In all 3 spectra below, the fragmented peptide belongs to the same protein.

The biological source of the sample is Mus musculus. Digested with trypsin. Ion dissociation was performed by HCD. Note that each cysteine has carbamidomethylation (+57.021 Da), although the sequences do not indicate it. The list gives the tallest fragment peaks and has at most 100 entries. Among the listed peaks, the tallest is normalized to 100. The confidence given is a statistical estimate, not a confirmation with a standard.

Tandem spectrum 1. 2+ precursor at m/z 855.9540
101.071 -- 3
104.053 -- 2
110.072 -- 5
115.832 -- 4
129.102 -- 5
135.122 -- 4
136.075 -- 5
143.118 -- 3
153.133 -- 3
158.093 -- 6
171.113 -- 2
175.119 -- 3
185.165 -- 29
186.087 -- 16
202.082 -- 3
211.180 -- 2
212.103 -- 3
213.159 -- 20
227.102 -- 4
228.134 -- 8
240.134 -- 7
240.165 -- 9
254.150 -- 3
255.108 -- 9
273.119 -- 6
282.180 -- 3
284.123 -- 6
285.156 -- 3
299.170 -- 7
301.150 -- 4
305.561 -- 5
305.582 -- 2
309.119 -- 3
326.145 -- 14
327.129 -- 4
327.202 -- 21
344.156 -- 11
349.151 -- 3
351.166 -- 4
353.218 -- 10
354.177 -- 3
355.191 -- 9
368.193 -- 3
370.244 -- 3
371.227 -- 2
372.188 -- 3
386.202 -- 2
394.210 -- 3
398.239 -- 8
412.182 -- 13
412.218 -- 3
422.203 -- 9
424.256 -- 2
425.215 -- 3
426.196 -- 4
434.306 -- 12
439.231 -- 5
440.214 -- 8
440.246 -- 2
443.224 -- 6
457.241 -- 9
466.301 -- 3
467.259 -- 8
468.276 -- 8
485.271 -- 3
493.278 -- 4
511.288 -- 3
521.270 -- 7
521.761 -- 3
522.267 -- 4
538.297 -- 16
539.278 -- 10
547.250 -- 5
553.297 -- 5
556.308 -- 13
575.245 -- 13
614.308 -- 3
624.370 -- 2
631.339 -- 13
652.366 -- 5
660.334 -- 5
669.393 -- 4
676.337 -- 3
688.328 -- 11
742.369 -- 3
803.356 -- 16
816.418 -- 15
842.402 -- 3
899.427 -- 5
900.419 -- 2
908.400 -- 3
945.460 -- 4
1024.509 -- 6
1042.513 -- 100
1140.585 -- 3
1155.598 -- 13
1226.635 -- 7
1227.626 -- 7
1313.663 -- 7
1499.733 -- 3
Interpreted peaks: y9 1042.513, a2 185.165, b3 327.202, b2 213.159, b6-H2O 538.297, int(NA) 186.087, y7 816.418, int(PEGQ) 412.182, y5 631.339, int(PEGQY) 575.245, y10 1155.598, b6 556.308, int(NASA) 344.156, int(PEGQYI) 688.328, b6-NH3 539.278, int(NAS-H2O) 255.108, y2 240.165, y3 355.191, b5-H2O 467.259, b4 398.239, y4 468.276, int(LN) 228.134, int(LNA) 299.170, y12 1313.663, y11 1226.635, int(PEG) 284.123, int(NA-CO) 158.093, y9-H2O 1024.509, int(NAS) 273.119, b7-NH3 652.366, Y immonium 136.075, b7 669.393, y1-H2O 135.122, int(PE) 227.102, y8 945.460, int(AIP) 282.180, a4 370.244, Q immonium 101.071, y5-NH3 614.308, b5 485.271, y6-NH3 742.369, y9²⁺ 521.761, y1 153.133, int(GQY) 349.151, int(LNAS) 386.202
Potential peptides: {"VLNASAIPEGQYIDSK[Label:13C(6)]": "high, 99%"}

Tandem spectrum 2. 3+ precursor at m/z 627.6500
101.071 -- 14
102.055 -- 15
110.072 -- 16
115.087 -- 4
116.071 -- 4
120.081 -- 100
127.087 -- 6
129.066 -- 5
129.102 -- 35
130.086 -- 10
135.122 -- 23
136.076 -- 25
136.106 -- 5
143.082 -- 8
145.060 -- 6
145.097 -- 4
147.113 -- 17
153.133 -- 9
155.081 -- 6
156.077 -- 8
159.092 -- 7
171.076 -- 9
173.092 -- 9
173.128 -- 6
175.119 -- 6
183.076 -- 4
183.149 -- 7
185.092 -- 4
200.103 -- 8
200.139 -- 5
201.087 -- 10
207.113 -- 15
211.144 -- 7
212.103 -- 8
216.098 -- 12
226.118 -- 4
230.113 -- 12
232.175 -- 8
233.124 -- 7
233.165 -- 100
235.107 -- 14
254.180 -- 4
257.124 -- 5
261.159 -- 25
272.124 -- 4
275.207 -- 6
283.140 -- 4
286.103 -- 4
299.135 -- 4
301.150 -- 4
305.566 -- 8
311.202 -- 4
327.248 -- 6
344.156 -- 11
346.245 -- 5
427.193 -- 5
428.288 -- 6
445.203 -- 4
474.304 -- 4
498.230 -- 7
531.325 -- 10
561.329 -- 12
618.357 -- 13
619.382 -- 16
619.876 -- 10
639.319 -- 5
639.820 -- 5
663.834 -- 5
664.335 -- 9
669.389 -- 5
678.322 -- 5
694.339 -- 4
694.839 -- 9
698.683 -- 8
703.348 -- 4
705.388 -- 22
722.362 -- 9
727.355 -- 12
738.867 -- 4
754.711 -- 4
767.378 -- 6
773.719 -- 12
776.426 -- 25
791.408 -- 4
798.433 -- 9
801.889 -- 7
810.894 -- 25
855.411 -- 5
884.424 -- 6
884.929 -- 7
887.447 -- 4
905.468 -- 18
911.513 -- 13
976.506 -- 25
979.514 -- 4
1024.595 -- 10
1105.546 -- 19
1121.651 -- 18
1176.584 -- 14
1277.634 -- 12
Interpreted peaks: F immonium 120.081, a2 233.165, y1-H2O 129.102, b2 261.159, y9 776.426, y18²⁺ 810.894, y11 976.506, y8 705.388, y12 1105.546, y10 905.468, y1 147.113, int(FS-CO) 207.113, E immonium 102.055, y13 1176.584, int(FS) 235.107, Q immonium 101.071, y7 618.357, int(SGA) 216.098, int(QT) 230.113, y14 1277.634, int(SGAQ) 344.156, int(AE) 201.087, y1-NH3 130.086, y6 531.325, int(TA) 173.092, y15-NH3²⁺ 694.839, int(AQ) 200.103, int(QT-H2O) 212.103, int(AA) 143.082, y19²⁺ iso1 884.929, y18-H2O²⁺ 801.889, int(TA-H2O) 155.081, int(SG) 145.060, y2 275.207, y19²⁺ 884.424, y17²⁺ 767.378, y14²⁺ iso1 639.820, int(AK) 200.139, y14²⁺ 639.319, int(GAQ) 257.124, int(GA) 129.066, y3 346.245, y15²⁺ 703.348, int(AA-CO) 115.087, int(AQT-H2O) 283.140, y15-H2O²⁺ 694.339, int(AE-H2O) 183.076, int(TA-CO) 145.097, int(AEA) 272.124, y5 474.304, y16²⁺ 738.867, int(AQT) 301.150
Potential peptides: {"LFSGAQTAEAEASSGGAAKK": "high, 99%"}

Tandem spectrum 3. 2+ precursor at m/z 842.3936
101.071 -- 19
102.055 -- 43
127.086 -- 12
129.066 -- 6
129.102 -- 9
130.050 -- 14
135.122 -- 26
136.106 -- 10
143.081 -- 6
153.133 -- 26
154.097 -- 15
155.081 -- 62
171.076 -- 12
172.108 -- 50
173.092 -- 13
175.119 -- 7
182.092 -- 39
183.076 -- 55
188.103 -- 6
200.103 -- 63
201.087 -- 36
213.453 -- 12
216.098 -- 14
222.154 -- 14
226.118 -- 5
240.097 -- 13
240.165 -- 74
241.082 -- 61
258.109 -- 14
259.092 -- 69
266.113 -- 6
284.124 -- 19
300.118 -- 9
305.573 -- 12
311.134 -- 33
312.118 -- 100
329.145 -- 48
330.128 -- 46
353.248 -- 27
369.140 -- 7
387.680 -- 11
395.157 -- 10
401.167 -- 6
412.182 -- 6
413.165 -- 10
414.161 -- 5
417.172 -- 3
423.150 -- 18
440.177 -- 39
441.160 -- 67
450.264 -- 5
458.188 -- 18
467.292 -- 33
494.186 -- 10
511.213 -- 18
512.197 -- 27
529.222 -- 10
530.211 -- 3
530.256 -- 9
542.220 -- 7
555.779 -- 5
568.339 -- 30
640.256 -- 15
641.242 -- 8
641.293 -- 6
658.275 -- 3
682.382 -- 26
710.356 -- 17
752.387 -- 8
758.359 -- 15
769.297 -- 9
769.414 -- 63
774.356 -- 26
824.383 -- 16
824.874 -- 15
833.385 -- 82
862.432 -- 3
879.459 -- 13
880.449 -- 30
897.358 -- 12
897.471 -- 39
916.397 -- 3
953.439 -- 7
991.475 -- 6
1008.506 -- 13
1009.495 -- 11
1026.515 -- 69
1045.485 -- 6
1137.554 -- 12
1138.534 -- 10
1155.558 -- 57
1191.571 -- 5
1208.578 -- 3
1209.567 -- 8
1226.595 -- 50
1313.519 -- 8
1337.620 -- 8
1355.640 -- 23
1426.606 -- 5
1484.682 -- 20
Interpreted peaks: b3-NH3 312.118, p-H2O²⁺ 833.385, y2 240.165, int(EE) 259.092, y9 1026.515, b4-NH3 441.160, y7 769.414, b2 200.103, int(EE-H2O) 241.082, y10 1155.558, b2-NH3 183.076, a2 172.108, y11 1226.595, b3 329.145, int(AEE) 330.128, E immonium 102.055, b4-H2O 440.177, y8 897.471, b2-H2O 182.092, int(AE) 201.087, b3-H2O 311.134, y4 467.292, y8-NH3 880.449, y5 568.339, y3 353.248, b5-NH3 512.197, y1 153.133, y1-H2O 135.122, y6 682.382, y12 1355.640, y13 1484.682, a1 101.071, b5-H2O 511.213, b4 458.188, b6-H2O 640.256, int(QS) 216.098, int(EQ) 258.109, y2-H2O 222.154, y9-H2O 1008.506, int(EQ-H2O) 240.097, y8-H2O 879.459, int(AE-CO) 173.092, y10-H2O 1137.554, b8-H2O 897.358, y9-NH3 1009.495, y1-NH3 136.106, b5 529.222, y10-NH3 1138.534, b7-H2O 769.297, b12-H2O 1313.519, b6-NH3 641.242, y11-NH3 1209.567, y12-H2O 1337.620, y7-NH3 752.387, int(QS-CO) 188.103, int(AEEA) 401.167, b13-H2O 1426.606, y4-NH3 450.264, int(SNTN) 417.172, y11-H2O 1208.578
Potential peptides: {"QAEEAEEQSNTNLSK[Label:13C(6)]": "high, 99%"}

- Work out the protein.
  Myosin-2 (Myh2, G3UW82).